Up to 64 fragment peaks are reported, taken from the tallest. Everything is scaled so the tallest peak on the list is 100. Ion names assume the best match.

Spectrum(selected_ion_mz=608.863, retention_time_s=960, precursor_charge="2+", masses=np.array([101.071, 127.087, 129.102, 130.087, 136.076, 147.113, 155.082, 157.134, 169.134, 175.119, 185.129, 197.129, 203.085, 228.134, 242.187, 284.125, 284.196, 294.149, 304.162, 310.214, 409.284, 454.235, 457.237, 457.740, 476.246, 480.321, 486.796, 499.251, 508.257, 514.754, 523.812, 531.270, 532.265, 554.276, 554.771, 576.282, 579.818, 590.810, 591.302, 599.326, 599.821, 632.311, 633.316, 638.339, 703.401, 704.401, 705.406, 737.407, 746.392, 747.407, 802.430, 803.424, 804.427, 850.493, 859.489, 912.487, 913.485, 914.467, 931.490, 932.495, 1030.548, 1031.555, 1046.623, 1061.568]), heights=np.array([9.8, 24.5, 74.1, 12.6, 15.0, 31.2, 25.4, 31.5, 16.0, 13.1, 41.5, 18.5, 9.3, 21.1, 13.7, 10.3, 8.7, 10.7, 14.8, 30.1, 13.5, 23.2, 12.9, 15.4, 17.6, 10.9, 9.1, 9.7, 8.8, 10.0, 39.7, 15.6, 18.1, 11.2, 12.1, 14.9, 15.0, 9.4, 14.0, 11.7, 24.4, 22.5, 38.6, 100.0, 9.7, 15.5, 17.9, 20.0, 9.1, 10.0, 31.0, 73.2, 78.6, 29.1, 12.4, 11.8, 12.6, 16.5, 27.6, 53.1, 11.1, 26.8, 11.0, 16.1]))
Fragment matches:
ion	m/z
y1	175.12
y6	638.34
y7	737.41
y8	850.49
y10	1046.62
y10^2+	523.81
b5	480.32
Interpretation: VAPVLVPHTAGR 80%

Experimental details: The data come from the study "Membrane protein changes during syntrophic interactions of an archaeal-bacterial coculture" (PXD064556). Organisms in this study: Nitratidesulfovibrio vulgaris str. Hildenborough and Methanococcus maripaludis S2. The digestion used trypsin. Fragmentation was carried out by HCD, with Orbitrap Exploris 480 as the instrument.